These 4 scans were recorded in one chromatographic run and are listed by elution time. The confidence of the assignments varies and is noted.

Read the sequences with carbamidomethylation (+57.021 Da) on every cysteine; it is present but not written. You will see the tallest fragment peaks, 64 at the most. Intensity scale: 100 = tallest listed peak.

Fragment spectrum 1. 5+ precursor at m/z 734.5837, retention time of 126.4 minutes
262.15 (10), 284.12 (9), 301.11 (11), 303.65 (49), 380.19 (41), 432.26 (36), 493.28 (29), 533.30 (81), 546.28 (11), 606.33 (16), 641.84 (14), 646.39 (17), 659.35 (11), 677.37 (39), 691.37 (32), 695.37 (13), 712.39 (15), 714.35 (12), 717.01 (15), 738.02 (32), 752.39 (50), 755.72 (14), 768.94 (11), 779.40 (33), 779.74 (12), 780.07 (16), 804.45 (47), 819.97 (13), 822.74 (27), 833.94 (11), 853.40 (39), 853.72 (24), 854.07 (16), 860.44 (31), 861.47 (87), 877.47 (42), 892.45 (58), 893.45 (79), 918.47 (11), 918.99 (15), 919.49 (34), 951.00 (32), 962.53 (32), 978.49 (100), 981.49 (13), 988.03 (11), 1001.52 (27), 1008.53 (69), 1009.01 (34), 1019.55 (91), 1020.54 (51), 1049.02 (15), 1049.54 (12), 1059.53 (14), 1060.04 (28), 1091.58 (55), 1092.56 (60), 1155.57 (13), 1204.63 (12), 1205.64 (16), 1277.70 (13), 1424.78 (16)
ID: no reliable match

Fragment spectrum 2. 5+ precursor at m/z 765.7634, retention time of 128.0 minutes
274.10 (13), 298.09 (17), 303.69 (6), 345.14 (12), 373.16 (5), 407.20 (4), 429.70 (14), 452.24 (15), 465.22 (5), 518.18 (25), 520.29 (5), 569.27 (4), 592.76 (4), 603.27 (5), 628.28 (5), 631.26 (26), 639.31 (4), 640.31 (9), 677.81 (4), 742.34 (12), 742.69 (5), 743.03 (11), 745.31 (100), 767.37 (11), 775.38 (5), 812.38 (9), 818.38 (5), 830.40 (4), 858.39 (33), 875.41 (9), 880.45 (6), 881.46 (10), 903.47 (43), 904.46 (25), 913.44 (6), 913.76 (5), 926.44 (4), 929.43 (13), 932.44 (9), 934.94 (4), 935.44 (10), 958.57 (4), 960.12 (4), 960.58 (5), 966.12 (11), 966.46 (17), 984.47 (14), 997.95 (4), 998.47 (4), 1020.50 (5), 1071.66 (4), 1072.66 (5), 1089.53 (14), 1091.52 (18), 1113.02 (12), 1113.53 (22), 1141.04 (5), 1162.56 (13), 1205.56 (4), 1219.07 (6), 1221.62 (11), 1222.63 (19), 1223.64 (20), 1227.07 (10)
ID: HCYGINLATGDAVEVGEAVGTIAAQSIGEPGTQLTMR, carrying a calcium ion in place of two protons (+37.947 Da) at an undetermined site - low
Assignments: int. TGD at 274.10, b2+ at 298.09, int. ATGD at 345.14, b6++ at 373.16, y3+ at 407.20, b7++ at 429.70, y8++ at 452.24, b8++ at 465.22, b4+ at 518.18, y4+ at 520.29, b11-H2O++ at 592.76, b12-H2O++ at 628.28, b5+ at 631.26, b13-H2O++ at 677.81, b14-H2O++ at 742.34, b6+ at 745.31, a7+ at 830.40, b7+ at 858.39, y8+ at 903.47, y18-NH3++ at 926.44, b8+ at 929.43, y18++ at 934.94, y19++ at 984.47, b20-H2O++ at 998.47, y22++ at 1113.02, y22++ isotope at 1113.53, b23-H2O++ at 1141.04, y23++ at 1162.56, y24++ at 1227.07

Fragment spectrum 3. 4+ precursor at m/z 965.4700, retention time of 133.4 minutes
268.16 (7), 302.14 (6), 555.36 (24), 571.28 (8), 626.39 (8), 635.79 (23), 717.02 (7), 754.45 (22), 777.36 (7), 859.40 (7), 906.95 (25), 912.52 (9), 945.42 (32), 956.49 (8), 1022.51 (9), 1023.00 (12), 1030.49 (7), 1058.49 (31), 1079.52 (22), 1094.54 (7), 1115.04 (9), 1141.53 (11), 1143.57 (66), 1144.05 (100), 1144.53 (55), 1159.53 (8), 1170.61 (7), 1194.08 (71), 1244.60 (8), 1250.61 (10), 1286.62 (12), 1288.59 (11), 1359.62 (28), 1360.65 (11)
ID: unassigned

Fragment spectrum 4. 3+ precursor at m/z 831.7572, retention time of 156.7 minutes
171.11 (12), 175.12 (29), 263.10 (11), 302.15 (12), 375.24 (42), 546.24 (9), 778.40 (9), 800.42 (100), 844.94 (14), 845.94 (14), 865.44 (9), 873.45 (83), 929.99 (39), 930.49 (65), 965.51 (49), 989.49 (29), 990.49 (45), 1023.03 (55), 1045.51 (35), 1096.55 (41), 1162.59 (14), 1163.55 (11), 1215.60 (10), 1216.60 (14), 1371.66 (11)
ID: not identified

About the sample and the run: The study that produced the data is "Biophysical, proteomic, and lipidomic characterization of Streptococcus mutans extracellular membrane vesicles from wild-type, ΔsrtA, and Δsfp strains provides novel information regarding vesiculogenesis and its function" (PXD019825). Organism(s): Streptococcus mutans serotype C. Sample conditions: material: cytoplasmic membrane; medium: Terleckyj defined medium; genotype: srtA deletion. The digest was prepared with trypsin. MS/MS acquired on Q Exactive HF.